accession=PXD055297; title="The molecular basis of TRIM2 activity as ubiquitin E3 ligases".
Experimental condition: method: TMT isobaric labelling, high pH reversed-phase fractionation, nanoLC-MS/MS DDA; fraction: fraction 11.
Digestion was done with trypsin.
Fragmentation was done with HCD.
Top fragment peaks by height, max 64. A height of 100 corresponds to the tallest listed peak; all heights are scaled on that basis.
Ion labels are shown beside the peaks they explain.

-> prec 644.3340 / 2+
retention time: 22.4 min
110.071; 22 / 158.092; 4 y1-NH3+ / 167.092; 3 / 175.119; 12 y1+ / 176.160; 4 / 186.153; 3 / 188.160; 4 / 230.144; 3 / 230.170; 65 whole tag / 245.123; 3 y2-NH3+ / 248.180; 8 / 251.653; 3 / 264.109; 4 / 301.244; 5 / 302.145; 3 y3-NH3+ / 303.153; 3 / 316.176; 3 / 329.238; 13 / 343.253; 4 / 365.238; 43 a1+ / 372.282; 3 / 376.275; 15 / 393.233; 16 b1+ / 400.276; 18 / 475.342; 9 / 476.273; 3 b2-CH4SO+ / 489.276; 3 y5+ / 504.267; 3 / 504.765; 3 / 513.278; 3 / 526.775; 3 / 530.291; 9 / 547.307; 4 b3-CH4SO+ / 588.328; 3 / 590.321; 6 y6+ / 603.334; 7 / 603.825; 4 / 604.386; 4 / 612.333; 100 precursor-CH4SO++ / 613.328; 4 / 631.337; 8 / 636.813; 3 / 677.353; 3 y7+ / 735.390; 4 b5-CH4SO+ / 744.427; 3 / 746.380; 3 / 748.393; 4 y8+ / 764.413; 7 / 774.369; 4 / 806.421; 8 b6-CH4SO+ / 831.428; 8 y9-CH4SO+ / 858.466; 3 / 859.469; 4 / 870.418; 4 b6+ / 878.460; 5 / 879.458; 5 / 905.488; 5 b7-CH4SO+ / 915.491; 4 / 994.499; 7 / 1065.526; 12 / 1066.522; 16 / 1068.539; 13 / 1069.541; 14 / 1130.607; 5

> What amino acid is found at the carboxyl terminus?
Arginine, symbol R.

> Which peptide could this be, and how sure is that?
[+229.1629]-YM[+15.9949]ASTAVGSR (confidence 99%)

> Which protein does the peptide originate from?
Supervillin (Svil, Q8K4L3, Mus musculus), residues 1743 to 1752.

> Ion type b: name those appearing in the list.
b1 and b6.